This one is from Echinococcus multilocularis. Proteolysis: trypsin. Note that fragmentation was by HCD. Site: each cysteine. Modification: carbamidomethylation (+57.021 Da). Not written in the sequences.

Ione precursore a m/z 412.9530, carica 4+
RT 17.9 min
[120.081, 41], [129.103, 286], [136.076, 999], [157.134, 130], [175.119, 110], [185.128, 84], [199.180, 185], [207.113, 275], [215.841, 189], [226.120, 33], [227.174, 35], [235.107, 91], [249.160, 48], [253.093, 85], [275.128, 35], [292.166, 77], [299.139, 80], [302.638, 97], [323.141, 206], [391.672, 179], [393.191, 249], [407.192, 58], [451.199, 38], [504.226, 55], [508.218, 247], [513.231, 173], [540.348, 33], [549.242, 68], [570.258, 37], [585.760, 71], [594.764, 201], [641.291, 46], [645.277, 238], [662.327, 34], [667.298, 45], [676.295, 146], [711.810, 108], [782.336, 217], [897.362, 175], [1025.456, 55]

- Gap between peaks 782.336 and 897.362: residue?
  The step is 115.026; aspartate (D) has residue mass 115.027 and matches it.

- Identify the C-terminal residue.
  It is arginine (R).

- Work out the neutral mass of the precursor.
  In daltons, 1647.783, from (m/z − 1.00728) × 4.

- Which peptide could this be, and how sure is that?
  IIAYYKDHHDMSR
Match confidence: 99%
Not ruled out: none found

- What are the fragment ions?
  imm Y 136.076 | int. AY-28 207.113 | y(3) 393.191 | y(4) 508.218 | y(5) 645.277 | y(6) 782.336 | y(5)^2+ 323.141 | y(9)^2+ 594.764 | a(2) 199.180 | y(6)^2+ 391.672 | y(7) 897.362 | y(8)^2+ 513.231 | y(10)^2+ 676.295 | int. IA-28 157.134 | y(1) 175.119 | y(11)^2+ 711.810 | int. AY 235.107 | int. DH 253.093 | int. IA 185.128 | int. YK 292.166 | y(9)-18^2+ 585.760 | int. YKD 407.192 | y(8)-18^2+ 504.226 | y(8) 1025.456 | y(10)^3+ 451.199 | int. YYKD 570.258 | b(2) 227.174

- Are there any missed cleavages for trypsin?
  Missed after K6; count 1.